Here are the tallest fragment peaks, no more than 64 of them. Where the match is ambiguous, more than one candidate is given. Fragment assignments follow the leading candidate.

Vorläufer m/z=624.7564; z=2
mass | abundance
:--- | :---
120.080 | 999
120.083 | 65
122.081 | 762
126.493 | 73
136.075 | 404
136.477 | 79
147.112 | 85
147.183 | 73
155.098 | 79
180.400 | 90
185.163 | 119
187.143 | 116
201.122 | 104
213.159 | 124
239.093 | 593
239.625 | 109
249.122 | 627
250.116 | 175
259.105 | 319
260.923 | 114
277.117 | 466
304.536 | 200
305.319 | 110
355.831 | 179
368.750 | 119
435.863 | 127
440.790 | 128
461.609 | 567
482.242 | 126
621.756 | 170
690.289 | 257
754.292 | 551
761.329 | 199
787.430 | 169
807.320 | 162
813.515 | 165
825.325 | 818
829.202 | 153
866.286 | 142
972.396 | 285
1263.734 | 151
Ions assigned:
immonium F: 120.080
y7: 825.325
a2: 249.122
y6: 754.292
b2: 277.117
b2-18: 259.105
y8: 972.396
y6-64: 690.289
y7-64: 761.329
y7-18: 807.320
y1: 147.112
Possible identities:
#1 EFFADEEM(+15.99)SK (prob. 0.90)
Theoretical neutral mass: 1247.5016 Da
Error: -2.7 ppm
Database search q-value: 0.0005
Residues the ladder does not order: E1-F2, D5-S9

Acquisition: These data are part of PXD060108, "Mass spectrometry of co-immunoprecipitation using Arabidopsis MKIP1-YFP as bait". The sample under study is from Arabidopsis thaliana. Sample details: strain: Col-0; extract: anti-YFP co-immunoprecipitate. The proteins had been digested by trypsin. Acquisition was done on Q Exactive. Fragments with a clear isotope pattern were recalculated as singly charged ions.